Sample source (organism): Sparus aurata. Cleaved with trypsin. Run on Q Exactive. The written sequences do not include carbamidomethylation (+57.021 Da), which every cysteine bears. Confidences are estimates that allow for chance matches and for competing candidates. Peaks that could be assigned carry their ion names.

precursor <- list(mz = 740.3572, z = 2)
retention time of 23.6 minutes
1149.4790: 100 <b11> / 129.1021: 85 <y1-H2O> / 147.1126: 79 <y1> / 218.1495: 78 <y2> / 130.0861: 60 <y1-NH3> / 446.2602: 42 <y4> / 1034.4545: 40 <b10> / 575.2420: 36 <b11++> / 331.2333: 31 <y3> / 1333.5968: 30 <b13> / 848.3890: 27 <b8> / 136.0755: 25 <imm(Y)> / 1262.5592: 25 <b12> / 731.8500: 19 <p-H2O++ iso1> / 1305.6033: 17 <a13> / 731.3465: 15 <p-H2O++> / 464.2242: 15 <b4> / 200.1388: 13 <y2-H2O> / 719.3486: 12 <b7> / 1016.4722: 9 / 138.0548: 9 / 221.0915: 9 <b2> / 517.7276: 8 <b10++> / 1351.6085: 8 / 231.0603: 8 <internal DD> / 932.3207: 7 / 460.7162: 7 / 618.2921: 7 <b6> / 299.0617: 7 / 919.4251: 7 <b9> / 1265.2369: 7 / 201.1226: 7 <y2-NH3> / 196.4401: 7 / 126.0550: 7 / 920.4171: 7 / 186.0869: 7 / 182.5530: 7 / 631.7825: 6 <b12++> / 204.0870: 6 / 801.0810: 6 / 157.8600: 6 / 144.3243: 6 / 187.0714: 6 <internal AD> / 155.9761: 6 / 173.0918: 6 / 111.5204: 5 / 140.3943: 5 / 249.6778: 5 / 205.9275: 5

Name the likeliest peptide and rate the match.
1. YGSRGPTEADDLAK	0.99

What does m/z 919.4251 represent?
The peak at m/z 919.4251 is b9: the first 9 residues (YGSRGPTEA), charge 1+.

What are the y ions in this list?
y1, y2, y3 and y4.